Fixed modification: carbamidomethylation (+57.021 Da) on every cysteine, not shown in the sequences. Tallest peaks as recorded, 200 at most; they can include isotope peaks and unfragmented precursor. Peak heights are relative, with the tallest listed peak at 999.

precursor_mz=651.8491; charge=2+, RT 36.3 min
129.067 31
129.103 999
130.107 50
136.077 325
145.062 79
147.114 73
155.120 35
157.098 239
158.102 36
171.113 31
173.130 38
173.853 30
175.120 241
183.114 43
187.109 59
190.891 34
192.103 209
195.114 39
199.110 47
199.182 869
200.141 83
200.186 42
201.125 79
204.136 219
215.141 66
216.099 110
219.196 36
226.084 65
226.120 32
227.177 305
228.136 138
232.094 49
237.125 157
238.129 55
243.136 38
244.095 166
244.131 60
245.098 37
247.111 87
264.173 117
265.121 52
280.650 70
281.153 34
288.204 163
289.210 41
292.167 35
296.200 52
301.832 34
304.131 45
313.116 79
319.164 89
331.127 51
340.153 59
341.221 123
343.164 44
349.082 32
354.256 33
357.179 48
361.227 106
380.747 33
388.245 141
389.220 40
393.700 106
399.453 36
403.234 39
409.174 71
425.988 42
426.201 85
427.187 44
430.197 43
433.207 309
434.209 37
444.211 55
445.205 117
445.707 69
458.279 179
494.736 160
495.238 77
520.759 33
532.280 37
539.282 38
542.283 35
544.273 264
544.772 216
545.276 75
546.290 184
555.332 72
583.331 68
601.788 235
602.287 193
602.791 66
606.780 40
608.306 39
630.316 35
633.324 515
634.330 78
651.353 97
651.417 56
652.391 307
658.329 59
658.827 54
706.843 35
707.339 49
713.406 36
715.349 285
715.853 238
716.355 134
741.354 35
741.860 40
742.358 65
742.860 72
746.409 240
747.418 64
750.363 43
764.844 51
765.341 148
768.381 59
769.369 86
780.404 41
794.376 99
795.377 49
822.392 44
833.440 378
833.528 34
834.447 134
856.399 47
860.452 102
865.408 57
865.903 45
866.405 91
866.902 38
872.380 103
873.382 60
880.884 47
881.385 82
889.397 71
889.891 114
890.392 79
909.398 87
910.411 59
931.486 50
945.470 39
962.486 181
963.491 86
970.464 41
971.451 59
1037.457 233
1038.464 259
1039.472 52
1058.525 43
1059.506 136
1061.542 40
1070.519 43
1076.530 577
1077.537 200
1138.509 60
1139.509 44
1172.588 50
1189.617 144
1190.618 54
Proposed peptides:
#1 ILNESLSINDGK, 0.99
PTMs: none
Chemical formula: C55H95N15O21
Calculated mass: 1301.6827 Da
Matched intensity: 39%
Bond coverage: 11 of 11
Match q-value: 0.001
Taxon: Trichoplusia ni
Precursor neutral mass: 1301.684 Da
Order not shown by the fragments: none
Interpreted peaks: 129.103 [y1-H2O], 130.107 [y1-H2O M+1], 147.114 [y1], 187.109 [y2-NH3], 199.182 [a2], 200.186 [a2 M+1], 204.136 [y2], 227.177 [b2], 313.116 [internal NES-H2O], 319.164 [y3], 331.127 [internal NES], 341.221 [b3], 343.164 [internal IND], 357.179 [internal LNE], 430.197 [internal SIND], 433.207 [y4], 434.209 [y4 M+1], 444.211 [internal LNES], 539.282 [b5-H2O], 546.290 [y5], 633.324 [y6], 634.330 [y6 M+1], 746.409 [y7], 747.418 [y7 M+1], 833.440 [y8], 834.447 [y8 M+1], 962.486 [y9], 963.491 [y9 M+1], 1058.525 [y10-H2O], 1059.506 [y10-NH3], 1076.530 [y10], 1077.537 [y10 M+1], 1172.588 [y11-NH3], 1189.617 [y11], 1190.618 [y11 M+1]

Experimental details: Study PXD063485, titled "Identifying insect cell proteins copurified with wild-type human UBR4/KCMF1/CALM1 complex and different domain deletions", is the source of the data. The sample was prepared from Trichoplusia ni. Experimental condition: strain: High Five cells; material: purified recombinant human UBR4/KCMF1/CALM1 complex with copurified insect proteins; extract: HisTrap affinity and size-exclusion purification. Protein digestion was performed with trypsin. Instrument = Orbitrap Exploris 480; fragmentation = HCD.